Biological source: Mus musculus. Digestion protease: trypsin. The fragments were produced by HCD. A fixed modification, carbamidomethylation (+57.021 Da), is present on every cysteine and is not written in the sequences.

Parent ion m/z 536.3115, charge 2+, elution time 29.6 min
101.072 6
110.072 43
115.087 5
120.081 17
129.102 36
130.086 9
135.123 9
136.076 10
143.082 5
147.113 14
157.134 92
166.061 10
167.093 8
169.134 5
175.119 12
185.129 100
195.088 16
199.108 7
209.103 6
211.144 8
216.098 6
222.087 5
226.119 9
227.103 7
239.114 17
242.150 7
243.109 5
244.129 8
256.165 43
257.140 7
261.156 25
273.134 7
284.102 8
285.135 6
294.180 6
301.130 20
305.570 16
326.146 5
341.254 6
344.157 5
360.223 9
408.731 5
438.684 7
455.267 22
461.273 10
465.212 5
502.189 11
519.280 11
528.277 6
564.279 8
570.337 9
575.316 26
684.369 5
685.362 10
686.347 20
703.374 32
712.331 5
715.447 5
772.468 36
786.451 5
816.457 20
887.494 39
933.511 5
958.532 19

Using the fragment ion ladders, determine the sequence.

For the precursor at m/z 536.3115 in charge state 2+, the neutral mass is 1070.608 Da.

y-ion series, C-terminus onward, starting at 19.018 (water plus a proton):
y1 147.113: +128.095 = K
y2 261.156: +114.043 = N
y3 360.223: +99.067 = V
y4 461.273: +101.050 = T
y5 575.316: +114.043 = N
y6 703.374: +128.058 = Q
y7 816.457: +113.083 = L/I
y8 887.494: +71.037 = A
y9 958.532: +71.038 = A
Between the last y ion and the whole peptide (MH+): 113.08 = L/I

b ions read from the N-terminal end; the starting point is a proton (1.007):
b2 185.129: +184.122 = possibly A + L/I (order not shown)
b3 256.165: +71.036 = A

The matching sequence is LAALQNTVNK, which has a calculated mass of 1070.608 Da. These steps cannot tell L from I.

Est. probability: 0.99
Annotated peaks: y1 147.11 | y2 261.16 | y3 360.22 | y4 461.27 | y5 575.32 | y6 703.37 | y7 816.46 | y7(2+) 408.73 | y8 887.49 | y9 958.53 | b2 185.13 | b3 256.17 | y1-18 129.10 | y1-17 130.09 | y2-17 244.13 | y6-18 685.36 | y6-17 686.35 | a2 157.13 | AA-28 internal 115.09 | AA internal 143.08 | NT internal 216.10 | LQ internal 242.15 | QN internal 243.11 | QNT-18 internal 326.15 | QNT internal 344.16 | imm. Q 101.07